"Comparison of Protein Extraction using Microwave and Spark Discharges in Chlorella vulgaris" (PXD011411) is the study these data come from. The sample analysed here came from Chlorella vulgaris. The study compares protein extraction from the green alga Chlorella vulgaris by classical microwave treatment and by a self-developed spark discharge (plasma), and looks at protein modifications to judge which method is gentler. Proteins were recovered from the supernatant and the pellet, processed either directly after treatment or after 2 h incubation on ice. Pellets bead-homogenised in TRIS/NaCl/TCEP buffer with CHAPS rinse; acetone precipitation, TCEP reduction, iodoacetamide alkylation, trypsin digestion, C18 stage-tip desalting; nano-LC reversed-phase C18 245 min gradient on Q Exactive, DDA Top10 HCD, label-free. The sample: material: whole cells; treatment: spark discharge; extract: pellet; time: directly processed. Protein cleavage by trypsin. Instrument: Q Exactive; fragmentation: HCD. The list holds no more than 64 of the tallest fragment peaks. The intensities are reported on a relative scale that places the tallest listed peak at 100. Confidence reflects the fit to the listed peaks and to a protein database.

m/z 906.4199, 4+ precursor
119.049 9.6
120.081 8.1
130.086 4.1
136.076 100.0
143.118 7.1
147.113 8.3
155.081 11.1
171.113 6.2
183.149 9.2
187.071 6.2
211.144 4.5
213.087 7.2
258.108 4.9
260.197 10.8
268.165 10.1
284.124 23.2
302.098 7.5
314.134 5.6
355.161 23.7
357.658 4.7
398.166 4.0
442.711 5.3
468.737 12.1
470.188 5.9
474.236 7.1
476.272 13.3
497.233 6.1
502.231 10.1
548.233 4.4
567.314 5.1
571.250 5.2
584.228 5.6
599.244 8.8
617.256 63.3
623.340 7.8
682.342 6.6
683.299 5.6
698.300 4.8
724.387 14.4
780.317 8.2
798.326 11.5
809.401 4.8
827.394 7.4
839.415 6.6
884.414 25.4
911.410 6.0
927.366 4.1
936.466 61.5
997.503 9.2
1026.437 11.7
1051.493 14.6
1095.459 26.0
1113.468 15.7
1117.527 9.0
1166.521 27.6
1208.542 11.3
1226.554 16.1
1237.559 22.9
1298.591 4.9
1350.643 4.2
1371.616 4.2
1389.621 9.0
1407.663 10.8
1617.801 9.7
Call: VN(+0.98)GGPAGEDLDSLYPGEAFDPLGLADDPDTFSELK, highly likely
Modified residues: deamidation on N2 | Molecular formula: C160H236N36O60 | Calculated mass: 3621.6522 Da | Explained intensity: 86% | Backbone bonds with an ion: 21 of 34 | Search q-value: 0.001 | Protein: Chlorophyll a-b binding protein, chloroplastic (D9Q98_001761, A0A9D4Z099) | Protein positions: 157-191 | Species: Chlorella vulgaris | Observed mass: 3621.650 Da | Residues whose order the peaks leave open: V1-A6, G7-E8, P15-D20, P21-L22, S32-E33
Peak annotations:
m/z 147.113: y1
m/z 260.197: y2
m/z 476.272: y4
m/z 623.340: y5
m/z 724.387: y6
m/z 839.415: y7
m/z 936.466: y8
m/z 468.737: y8++
m/z 1051.493: y9
m/z 1166.521: y10
m/z 1237.559: y11
m/z 1350.643: y12
m/z 1407.663: y13
m/z 1617.801: y15
m/z 809.401: y15++
m/z 1117.527: y21++
m/z 497.233: b6
m/z 683.299: b8
m/z 798.326: b9
m/z 911.410: b10
m/z 1026.437: b11
m/z 1113.468: b12
m/z 1226.554: b13
m/z 1389.621: b14
m/z 130.086: y1-NH3
m/z 780.317: b9-H2O
m/z 1095.459: b12-H2O
m/z 1208.542: b13-H2O
m/z 1371.616: b14-H2O
m/z 143.118: LG-CO internal
m/z 155.081: GP internal
m/z 171.113: LG internal
m/z 183.149: PL-CO internal
m/z 187.071: GE internal
m/z 211.144: PL internal
m/z 213.087: DP internal
m/z 258.108: AGE internal
m/z 268.165: PLG internal
m/z 284.124: PGE internal
m/z 302.098: GED internal
m/z 314.134: PDT internal
m/z 355.161: PAGE internal
m/z 470.188: PAGED internal
m/z 502.231: PGEAF internal
m/z 548.233: PDTFS internal
m/z 567.314: PLGLAD internal
m/z 617.256: PGEAFD internal
m/z 120.081: F immonium
m/z 136.076: Y immonium